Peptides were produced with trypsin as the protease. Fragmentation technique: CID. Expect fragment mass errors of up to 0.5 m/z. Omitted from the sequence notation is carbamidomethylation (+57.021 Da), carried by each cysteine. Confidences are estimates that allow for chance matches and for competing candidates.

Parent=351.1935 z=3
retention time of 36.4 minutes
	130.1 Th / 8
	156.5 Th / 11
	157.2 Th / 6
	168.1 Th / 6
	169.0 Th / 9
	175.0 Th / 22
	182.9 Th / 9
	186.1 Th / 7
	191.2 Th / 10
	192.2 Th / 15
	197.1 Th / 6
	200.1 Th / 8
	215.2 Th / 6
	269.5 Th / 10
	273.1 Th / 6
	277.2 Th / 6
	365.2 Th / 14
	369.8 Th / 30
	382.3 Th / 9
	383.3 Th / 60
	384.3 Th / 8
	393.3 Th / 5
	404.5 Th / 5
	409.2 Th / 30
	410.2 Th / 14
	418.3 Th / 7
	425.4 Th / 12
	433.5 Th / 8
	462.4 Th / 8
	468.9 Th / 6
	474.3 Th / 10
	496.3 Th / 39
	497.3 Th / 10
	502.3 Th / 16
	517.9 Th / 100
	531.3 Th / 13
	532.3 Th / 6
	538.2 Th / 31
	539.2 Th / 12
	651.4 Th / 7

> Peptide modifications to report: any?
No reportable modification.

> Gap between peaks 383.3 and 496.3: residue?
Observed 113.0, residue mass 113.1, matched to leucine or isoleucine (L/I).

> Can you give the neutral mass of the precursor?
1050.559 Da, calculated as (m/z − 1.00728) × 3.

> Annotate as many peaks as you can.
156.5: y2++
168.1: b2-H2O+
169.0: b2-NH3+
175.0: y1+
186.1: b2+
192.2: y3++
365.2: y3-H2O+
369.8: y6++
383.3: y3+
384.3: y3+ iso1
409.2: b4-H2O+
462.4: y8++
496.3: y4+
497.3: y4+ iso1
538.2: b5-H2O+
539.2: b5-H2O+ iso1
651.4: b6-H2O+

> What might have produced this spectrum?
QGQIELAHR [very strong, 99%]

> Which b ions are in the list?
b2.

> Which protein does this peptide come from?
NtrC family transcriptional regulator (B9G79_09635, A0A1Z3N8Q0, Bdellovibrio bacteriovorus), residues 280 to 288.

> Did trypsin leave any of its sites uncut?
None were missed.

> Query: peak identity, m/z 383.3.
The peak at m/z 383.3 is y3+: the last 3 residues (AHR), charge 1+.